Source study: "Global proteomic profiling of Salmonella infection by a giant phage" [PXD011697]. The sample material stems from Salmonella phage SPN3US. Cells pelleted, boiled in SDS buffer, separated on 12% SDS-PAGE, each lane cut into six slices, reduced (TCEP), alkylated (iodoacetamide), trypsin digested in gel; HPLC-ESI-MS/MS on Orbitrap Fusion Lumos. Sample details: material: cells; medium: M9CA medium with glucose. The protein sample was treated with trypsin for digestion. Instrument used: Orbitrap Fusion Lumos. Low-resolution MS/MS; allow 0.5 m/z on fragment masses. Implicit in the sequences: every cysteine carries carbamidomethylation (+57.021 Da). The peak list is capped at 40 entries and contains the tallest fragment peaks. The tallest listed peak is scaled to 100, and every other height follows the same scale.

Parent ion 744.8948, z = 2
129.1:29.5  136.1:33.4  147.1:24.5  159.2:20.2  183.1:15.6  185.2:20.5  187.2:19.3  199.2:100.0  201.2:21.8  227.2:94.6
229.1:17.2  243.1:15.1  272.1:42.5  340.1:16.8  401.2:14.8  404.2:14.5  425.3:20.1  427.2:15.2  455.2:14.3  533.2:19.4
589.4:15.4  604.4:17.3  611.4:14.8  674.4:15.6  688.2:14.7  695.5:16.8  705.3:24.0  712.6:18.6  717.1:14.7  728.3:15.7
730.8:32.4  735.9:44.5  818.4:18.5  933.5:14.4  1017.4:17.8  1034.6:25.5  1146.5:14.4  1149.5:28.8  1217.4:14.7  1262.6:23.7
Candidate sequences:
1. ILLDTDLTAEQEK, probability 0.99
Mods: none
Chemical formula: C64H109N15O25
Calculated mass: 1487.7719 Da
Error: +2.1 ppm
Intensity explained: 57%
Observed mass: 1487.775 Da
Order not shown by the fragments: Q11-E12
Fragment matches: y1-H2O at 129.1 | y1 at 147.1 | a2 at 199.2 | b2 at 227.2 | b3 at 340.1 | y3 at 404.2 | a4 at 427.2 | b4 at 455.2 | y4 at 533.2 | y5 at 604.4 | y6-NH3 or y12++ at 688.2 | y6 at 705.3 | precursor-H2O++ at 735.9 | y7 at 818.4 | y8 at 933.5 | y9-NH3 at 1017.4 | y9 at 1034.6 | y10 at 1149.5 | y11 at 1262.6